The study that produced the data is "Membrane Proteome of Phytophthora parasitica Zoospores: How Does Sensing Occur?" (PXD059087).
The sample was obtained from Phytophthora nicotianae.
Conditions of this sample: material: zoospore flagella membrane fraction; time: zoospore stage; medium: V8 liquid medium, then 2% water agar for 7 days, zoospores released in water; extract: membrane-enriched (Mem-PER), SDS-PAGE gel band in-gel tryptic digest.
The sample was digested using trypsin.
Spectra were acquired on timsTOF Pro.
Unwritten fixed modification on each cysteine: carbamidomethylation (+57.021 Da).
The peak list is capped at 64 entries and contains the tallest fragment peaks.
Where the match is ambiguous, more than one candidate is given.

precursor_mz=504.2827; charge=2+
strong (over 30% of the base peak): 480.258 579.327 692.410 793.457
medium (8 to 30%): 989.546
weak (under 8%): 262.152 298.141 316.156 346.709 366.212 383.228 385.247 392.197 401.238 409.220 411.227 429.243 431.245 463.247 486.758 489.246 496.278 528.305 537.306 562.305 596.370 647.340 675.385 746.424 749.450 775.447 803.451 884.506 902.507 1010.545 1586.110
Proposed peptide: DVTLVAFSR [99%]
Modified residues: none; Calculated monoisotopic mass: 1006.5447 Da; Share of listed intensity explained: 86%; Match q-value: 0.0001; Precursor neutral mass: 1006.551 Da; Order not fixed by the main ion series: D1-V2, S8-R9
Annotation: [(262.152, "y2"), (409.220, "y3"), (480.258, "y4"), (579.327, "y5"), (692.410, "y6"), (346.709, "y6++"), (793.457, "y7"), (528.305, "b5"), (392.197, "y3-NH3"), (562.305, "y5-NH3"), (675.385, "y6-NH3"), (775.447, "y7-H2O"), (298.141, "b3-H2O"), (411.227, "b4-H2O"), (385.247, "int(TLVA)")]